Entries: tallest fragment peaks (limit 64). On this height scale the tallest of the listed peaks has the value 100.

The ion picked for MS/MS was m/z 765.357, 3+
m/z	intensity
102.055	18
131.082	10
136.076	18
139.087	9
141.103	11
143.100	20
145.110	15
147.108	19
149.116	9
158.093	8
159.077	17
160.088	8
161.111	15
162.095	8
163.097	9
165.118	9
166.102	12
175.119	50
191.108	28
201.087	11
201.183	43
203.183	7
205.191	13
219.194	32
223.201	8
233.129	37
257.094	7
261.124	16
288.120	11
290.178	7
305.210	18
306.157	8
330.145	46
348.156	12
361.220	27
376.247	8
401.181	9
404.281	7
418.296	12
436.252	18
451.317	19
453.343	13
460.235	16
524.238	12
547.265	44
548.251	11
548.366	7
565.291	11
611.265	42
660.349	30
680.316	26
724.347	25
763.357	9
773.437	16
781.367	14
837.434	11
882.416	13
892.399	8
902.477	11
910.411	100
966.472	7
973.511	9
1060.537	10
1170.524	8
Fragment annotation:
y1 175.119
y2 306.157
y4 524.238
y5 611.265
y6 724.347
y7 837.434
y8 966.472
b1 436.252
b2 565.291
b3 680.316
b4 781.367
b5 910.411
b7 1170.524
y1-NH3 158.093
y4-CH4SO 460.235
y5-CH4SO 547.265
y6-CH4SO 660.349
y7-CH4SO 773.437
y8-CH4SO 902.477
y9-CH4SO 973.511
y10-CH4SO 1060.537
b4-H2O 763.357
b5-H2O 892.399
a5 882.416
internal-SAE 288.120
internal-PYS-H2O 330.145
internal-PYS 348.156
imm E 102.055
imm Y 136.076
tag ion 305.210
Rank 1: (+304.21)-MEDTEPYSAELLSAM(+15.99)MR 0.80 / (+304.21)-MEDTEPYSAELLSAMM(+15.99)R 0.15
Measured neutral mass: 2293.049 Da

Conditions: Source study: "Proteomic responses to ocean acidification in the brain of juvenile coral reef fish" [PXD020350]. Taxonomy: Acanthochromis polyacanthus. Sample details: material: whole brain; time: juvenile, 5 weeks old; extract: protein, tryptic peptides, SCX fractionated; mixed channels: control and elevated CO2 (short-term, long-term, inter-generational) for sensitive and tolerant parental phenotypes. Protease for the digest: trypsin. Run on Q Exactive HF.